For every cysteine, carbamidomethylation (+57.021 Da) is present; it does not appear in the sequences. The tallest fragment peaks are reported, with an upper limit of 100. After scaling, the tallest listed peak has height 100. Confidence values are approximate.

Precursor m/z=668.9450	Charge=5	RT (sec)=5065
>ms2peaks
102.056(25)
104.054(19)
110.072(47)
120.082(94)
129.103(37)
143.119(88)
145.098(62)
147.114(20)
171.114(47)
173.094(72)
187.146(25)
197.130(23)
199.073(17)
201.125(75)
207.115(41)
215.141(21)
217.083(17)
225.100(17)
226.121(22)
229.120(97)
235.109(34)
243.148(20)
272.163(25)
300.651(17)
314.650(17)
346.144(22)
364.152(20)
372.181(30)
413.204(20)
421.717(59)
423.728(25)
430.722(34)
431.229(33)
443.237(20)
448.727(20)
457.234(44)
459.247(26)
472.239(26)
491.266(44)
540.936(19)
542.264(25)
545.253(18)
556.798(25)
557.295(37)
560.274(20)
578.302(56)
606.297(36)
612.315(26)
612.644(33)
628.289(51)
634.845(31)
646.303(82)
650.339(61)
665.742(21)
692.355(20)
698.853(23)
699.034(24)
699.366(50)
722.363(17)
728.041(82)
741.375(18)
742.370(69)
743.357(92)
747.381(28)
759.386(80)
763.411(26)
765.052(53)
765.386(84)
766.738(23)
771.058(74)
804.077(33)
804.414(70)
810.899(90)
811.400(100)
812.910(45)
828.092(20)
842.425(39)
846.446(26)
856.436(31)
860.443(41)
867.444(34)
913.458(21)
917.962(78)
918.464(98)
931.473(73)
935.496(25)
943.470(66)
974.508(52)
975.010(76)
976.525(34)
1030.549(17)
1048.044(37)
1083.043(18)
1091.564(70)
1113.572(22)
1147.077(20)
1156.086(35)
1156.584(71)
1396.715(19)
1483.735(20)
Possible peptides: {"NKMNGTLTAVESFLTIHSGPEGLSIHDGTWK": 0.99}
Modifications: none
Formula: C147H230N40O47S
Precursor mass error: +9.8 ppm
Intensity explained: 80%
Cleavages seen: 22 of 30
Source protein: Saccharopine dehydrogenase-like oxidoreductase (SCCPDH, Q8NBX0)
Location: 168-198
Species: Homo sapiens
Fragment annotation: 811.400 y15^2 M+1, 918.464 y17^2 M+1, 229.120 int(VE), 120.082 immonium F, 743.357 y6, 810.899 y15^2, 143.119 int(AV-CO), 646.303 b6, 728.041 y20^3, 759.386 b7, 917.962 y17^2, 975.010 y18^2 M+1, 201.125 int(LS), 771.058 y21^3, 931.473 b9, 173.094 int(TA), 1156.584 y21^2 M+1, 1091.564 y20^2, 804.414 b15^2, 742.370 y14^2, 943.470 y8, 145.098 int(TA-CO), 421.717 b8-H2O^2, 974.508 y18^2, 628.289 b6-H2O, 699.366 y19^3 M+1, 110.072 immonium H, 171.114 int(AV), 491.266 y4, 457.234 b9-H2O^2, 207.115 int(SF-CO), 860.443 b8, 842.425 b8-H2O, 557.295 y10^2, 129.103 y1-H2O, 1048.044 y19^2, 606.297 y5, 1156.086 y21^2, 235.109 int(SF), 867.444 y16^2, 430.722 b8^2, 804.077 y22^3, 612.644 y17^3 M+1, 856.436 y7, 372.181 y6^2, 612.315 y17^3, 472.239 y8^2, 272.163 int(GTL), 187.146 int(TL-CO), 102.056 immonium E, 699.034 y19^3, 698.853 y13^2, 197.130 int(TL-H2O), 226.121 b2-NH3, 346.144 int(ESF-H2O), 1113.572 y10, 913.458 b9-H2O, 215.141 int(TL), 147.114 y1, 1483.735 y14, 243.148 b2, 364.152 int(ESF), 1147.077 y21-H2O^2, 1396.715 y13, 104.054 immonium M, 540.936 y15^3, 741.375 b7-H2O, 545.253 b5, 1083.043 y20-NH3^2, 225.100 int(HS), 217.083 int(ES), 314.650 b6-H2O^2, 199.073 int(ES-H2O), 1030.549 b10

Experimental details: The sample is from Homo sapiens. The study asks which proteins lenalidomide targets for ubiquitination and degradation in myeloid cells relevant to del(5q) myelodysplastic syndrome. Triplex SILAC-labelled cells treated with DMSO or lenalidomide at several doses were mixed and analysed both after diGly (K-ε-GG) ubiquitin remnant enrichment and at the whole proteome level, each with two label-swapped replicates and basic reversed-phase fractionation. Experimental condition: extract: whole proteome; method: triplex SILAC (light/medium/heavy), basic reversed-phase fractionation, Q Exactive; silac mix: light lenalidomide 1 uM, medium lenalidomide 10 uM, heavy DMSO; fraction: 01. Enzymatic digestion was performed using trypsin. Fragmentation type: HCD.